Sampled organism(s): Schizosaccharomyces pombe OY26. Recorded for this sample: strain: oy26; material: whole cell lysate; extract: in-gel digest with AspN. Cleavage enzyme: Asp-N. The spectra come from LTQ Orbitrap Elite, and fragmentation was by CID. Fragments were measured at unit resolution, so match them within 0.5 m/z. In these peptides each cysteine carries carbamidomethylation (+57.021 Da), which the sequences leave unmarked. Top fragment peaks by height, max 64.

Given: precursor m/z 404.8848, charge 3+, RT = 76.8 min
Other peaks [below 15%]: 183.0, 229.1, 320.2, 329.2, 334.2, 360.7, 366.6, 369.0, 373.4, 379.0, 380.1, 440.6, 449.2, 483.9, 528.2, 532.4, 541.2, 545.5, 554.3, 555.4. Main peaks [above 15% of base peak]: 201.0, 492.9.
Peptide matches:
1) DLSQKIMQHL, 0.90
PTMs: none | Monoisotopic mass: 1211.6332 Da | Precursor mass error: -0.6 ppm | Matched intensity: 85% | Cleavages seen: 3 of 9 | Organism: Schizosaccharomyces pombe | Precursor neutral mass: 1211.633 Da | Residues the ladder does not order: D1-L2, Q4-I6, M7-L10
Annotation: 528.2 is y4; 449.2 is y7 2+; 492.9 is y8 2+; 329.2 is y8 3+; 229.1 is b2; 483.9 is y8-H2O 2+; 201.0 is a2